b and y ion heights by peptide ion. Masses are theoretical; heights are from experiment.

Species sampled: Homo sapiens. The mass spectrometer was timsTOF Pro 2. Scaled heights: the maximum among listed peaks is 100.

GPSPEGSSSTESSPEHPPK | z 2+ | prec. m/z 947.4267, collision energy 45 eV
341.218	80	y3
468.209	100	b5
478.277	60	y4
786.326	49	b9
878.437	46	y8
1007.479	60	y9
1190.481	52	b13
1195.559	25	y11
1282.591	67	y12
1553.635	21	b16

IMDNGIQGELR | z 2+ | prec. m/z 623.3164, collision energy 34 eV
288.203	37	y2
644.307	49	b6
715.410	35	y6
772.431	100	y7
886.474	46	y8
1001.501	22	y9
1132.542	12	y10

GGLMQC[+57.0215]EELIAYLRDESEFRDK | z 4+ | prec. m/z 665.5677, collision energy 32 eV
228.134	35	b3
565.309	22	y4
591.281	33	y9²⁺
694.352	14	y5
729.355	58	y11²⁺
764.873	82	y12²⁺
776.307	31	b7
781.384	30	y6
821.415	26	y13²⁺
905.349	26	b8
942.479	100	y15²⁺
1007.000	38	y16²⁺
1018.433	8	b9
1087.015	30	y17²⁺
1131.517	14	b10
1151.044	13	y18²⁺
1202.554	12	b11

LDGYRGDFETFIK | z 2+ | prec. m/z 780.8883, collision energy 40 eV
260.197	73	y2
286.140	99	b3
508.313	72	y4
605.304	21	b5
777.353	54	b7
1053.464	43	b9
1154.511	42	b10
1301.580	46	b11
1414.664	100	b12

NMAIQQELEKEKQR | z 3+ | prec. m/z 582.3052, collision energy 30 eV
246.091	35	b2
303.178	27	y2
317.128	38	b3
560.315	14	y4
594.323	32	y9²⁺
658.352	43	y10²⁺
688.410	19	y5
714.894	46	y11²⁺
750.412	100	y12²⁺
815.933	28	y13²⁺
817.453	20	y6
930.537	12	y7
1059.579	3	y8
1187.638	19	y9

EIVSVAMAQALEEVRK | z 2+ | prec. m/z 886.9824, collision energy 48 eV
342.202	56	b3
402.282	86	y3
429.234	55	b4
531.325	59	y4
599.340	58	b6
660.367	74	y5
730.380	41	b7
773.452	69	y6
801.417	27	b8
844.489	58	y7
972.547	58	y8
1000.513	100	b10
1043.584	51	y9
1174.625	39	y10
1242.640	94	b12
1245.662	36	y11
1344.730	80	y12
1530.831	21	y14

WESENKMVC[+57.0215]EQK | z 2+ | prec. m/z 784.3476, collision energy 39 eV
316.129	47	b2
403.161	41	b3
404.214	40	y3
564.245	38	y4
646.247	49	b5
663.313	64	y5
774.342	37	b6
794.354	60	y6
905.382	32	b7
922.448	100	y7
1004.451	38	b8
1036.491	21	y8
1164.481	45	b9
1165.534	18	y9
1252.566	20	y10
1293.524	15	b10
1381.609	31	y11
1421.582	49	b11

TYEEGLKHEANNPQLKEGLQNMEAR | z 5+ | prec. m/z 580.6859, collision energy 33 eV
375.199	57	y3
506.239	69	y4
620.282	65	y5
636.796	75	b11²⁺
693.309	78	b6
693.818	97	b12²⁺
742.344	76	b13²⁺
748.341	75	y6
814.415	76	y14²⁺
861.425	100	y7
862.916	80	b15²⁺
871.436	96	y15²⁺
918.446	51	y8
958.463	61	b8
1047.489	67	y9
1158.543	68	b10
1386.628	63	b12

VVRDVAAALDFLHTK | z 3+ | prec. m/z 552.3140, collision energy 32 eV
248.160	94	y2
355.245	94	b3
385.219	100	y3
437.245	75	y7²⁺
470.272	74	b4
498.303	55	y4
569.341	23	b5
640.378	43	b6
645.372	46	y5
711.415	8	b7
760.399	39	y6
782.452	55	b8
873.483	44	y7
895.536	32	b9
1010.563	72	b10
1015.557	9	y9
1086.594	36	y10

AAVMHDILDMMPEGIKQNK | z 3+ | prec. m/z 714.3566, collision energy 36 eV
261.156	100	y2
457.259	52	y8²⁺
483.739	96	b9²⁺
510.249	57	b5
517.309	70	y4
522.779	20	y9²⁺
549.260	100	b10²⁺
625.276	35	b6
630.393	37	y5
687.415	8	y6
738.360	49	b7
812.880	70	b15²⁺
816.457	47	y7
851.444	50	b8
913.510	18	y8
950.460	50	y16²⁺
966.471	42	b9
1044.551	41	y9
1097.512	40	b10
1228.552	16	b11
1631.813	53	y14

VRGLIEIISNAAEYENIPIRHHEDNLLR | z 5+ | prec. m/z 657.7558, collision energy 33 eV
448.733	66	y7²⁺
539.366	40	b5
548.330	100	b10²⁺
583.848	56	b11²⁺
619.367	5	b12²⁺
668.409	6	b6
700.381	89	y11²⁺
759.400	16	y6
781.493	40	b7
959.998	29	y15²⁺
981.609	6	b9
1024.519	48	y16²⁺
1060.038	49	y17²⁺
1196.094	71	y20²⁺
1252.636	35	y21²⁺

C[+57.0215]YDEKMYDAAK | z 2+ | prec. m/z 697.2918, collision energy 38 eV
289.187	47	y3
324.101	21	b2
404.214	19	y4
439.128	32	b3
567.277	36	y5
568.171	100	b4
698.318	59	y6
826.413	51	y7
827.306	41	b6
955.455	47	y8
1070.482	35	y9
1105.396	31	b8
1176.434	42	b9
1233.546	12	y10
1247.471	24	b10

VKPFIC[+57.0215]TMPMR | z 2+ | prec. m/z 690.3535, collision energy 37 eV
403.212	70	y3
472.292	33	b4
534.253	35	y4
635.300	46	y5
795.331	41	y6
908.415	58	y7
1055.484	13	y8
1152.536	100	y9